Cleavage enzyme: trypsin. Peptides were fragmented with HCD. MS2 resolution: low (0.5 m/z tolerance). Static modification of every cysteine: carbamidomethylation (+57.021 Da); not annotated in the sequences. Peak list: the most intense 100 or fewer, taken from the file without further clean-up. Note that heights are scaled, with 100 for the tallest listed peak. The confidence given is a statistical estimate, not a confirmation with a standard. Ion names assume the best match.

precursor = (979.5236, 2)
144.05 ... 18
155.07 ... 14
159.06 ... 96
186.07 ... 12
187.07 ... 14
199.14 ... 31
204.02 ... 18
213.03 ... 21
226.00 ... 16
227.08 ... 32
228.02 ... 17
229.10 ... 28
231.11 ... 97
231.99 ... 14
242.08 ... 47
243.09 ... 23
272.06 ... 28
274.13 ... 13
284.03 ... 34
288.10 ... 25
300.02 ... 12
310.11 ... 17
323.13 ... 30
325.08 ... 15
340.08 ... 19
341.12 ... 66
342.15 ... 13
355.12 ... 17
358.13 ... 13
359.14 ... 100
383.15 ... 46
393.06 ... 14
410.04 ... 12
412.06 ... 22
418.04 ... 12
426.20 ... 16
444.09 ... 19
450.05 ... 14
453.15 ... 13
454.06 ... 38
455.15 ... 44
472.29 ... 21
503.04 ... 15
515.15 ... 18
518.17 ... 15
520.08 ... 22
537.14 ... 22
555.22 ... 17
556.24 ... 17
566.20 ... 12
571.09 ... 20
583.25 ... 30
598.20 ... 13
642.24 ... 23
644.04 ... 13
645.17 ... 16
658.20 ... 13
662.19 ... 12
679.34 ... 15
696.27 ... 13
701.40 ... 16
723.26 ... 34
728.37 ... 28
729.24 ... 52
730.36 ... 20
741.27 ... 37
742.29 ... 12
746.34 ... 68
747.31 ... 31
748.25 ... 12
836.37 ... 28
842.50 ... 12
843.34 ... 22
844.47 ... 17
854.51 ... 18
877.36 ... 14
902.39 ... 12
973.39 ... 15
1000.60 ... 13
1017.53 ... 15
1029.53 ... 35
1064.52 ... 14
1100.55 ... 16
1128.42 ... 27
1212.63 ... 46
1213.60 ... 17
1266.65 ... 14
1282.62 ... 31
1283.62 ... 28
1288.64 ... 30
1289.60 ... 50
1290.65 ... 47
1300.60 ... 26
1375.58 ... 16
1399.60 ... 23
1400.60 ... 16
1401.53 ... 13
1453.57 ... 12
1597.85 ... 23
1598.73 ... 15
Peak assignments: [(231.11, "y2 +PD"), (359.14, "y3 +K"), (472.29, "y4 +L"), (658.20, "y5 +W"), (1000.60, "y9"), (1212.63, "y11 +PD"), (1375.58, "y12 +Y"), (227.08, "b2 +LL"), (341.12, "b3 +N"), (455.15, "b4 +N"), (583.25, "b5 +K"), (746.34, "b6 +Y"), (843.34, "b7 +P"), (1029.53, "b9 +DA"), (1128.42, "b10 +V"), (1300.60, "b12 +AT"), (213.03, "y2-H2O"), (323.13, "b3-H2O"), (566.20, "b5-NH3"), (728.37, "b6-H2O"), (729.24, "b6-NH3"), (1282.62, "b12-H2O"), (199.14, "a2"), (555.22, "a5"), (1100.55, "a10"), (159.06, "immonium W"), (730.36, "b6-NH3 isotope"), (747.31, "b6 isotope"), (1213.60, "y11 isotope")]
First choice: LLNNKYPDAVATWLKPD
Probability: 0.99
PTMs: none; Calculated mass: 1957.0309 Da; Precursor mass error: +0.9 ppm; Precursor neutral mass: 1957.033 Da; Termini: one end was not made by the enzyme; Residues whose order the peaks leave open: A11-T12, P16-D17